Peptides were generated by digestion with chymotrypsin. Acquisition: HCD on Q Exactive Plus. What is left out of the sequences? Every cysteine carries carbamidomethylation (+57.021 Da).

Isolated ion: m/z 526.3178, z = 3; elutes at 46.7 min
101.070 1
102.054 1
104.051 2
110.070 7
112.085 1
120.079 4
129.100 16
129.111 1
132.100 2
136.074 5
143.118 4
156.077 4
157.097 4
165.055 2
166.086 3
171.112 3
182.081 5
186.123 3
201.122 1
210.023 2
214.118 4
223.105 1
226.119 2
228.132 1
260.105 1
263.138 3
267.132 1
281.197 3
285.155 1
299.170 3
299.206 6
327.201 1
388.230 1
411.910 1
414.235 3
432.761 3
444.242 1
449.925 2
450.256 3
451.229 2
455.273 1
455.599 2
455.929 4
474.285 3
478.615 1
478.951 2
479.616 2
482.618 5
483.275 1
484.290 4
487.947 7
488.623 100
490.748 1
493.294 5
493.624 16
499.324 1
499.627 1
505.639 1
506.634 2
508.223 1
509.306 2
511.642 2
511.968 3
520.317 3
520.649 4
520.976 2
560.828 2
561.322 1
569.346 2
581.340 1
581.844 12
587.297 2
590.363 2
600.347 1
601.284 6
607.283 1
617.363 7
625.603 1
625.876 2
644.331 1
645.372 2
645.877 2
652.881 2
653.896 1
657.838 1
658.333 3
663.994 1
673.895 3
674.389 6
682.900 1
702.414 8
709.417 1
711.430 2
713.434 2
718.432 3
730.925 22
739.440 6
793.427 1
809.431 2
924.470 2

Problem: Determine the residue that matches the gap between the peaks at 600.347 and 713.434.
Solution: A difference of 113.087 is observed; it matches leucine or isoleucine (L/I), residue mass 113.084.

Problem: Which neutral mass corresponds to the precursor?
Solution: (m/z − 1.00728) × 3 = 1575.932 Da.

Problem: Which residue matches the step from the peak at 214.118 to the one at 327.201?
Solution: The two peaks differ by 113.083; this matches leucine or isoleucine (L/I), residue mass 113.084.

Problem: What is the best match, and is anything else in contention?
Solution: VGGLAPGRRLGPGTRL
Conf.: 0.99

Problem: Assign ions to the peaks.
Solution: 730.925 (y15-NH3(2+)), 129.100 (a2), 581.844 (y11-NH3(2+)), 702.414 (y14-NH3(2+)), 617.363 (y12-NH3(2+)), 739.440 (y15(2+)), 299.206 (a4), 493.294 (y15(3+)), 214.118 (b3), 157.097 (b2), 520.649 (precursor-NH3(3+)), 474.285 (y14(3+)), 186.123 (a3), 673.895 (y13-NH3(2+)), 520.317 (precursor-H2O(3+)), 432.761 (b9(2+)), 299.170 (internal-GGLA), 713.434 (y7), 590.363 (y11(2+)), 625.876 (y12(2+)), 132.100 (y1), 226.119 (internal-APG), 645.877 (b14(2+) isotope), 645.372 (b14(2+)), 509.306 (b11-NH3(2+)), 228.132 (internal-GGL), 327.201 (b4), 600.347 (y6), 112.085 (R-NH3 immonium)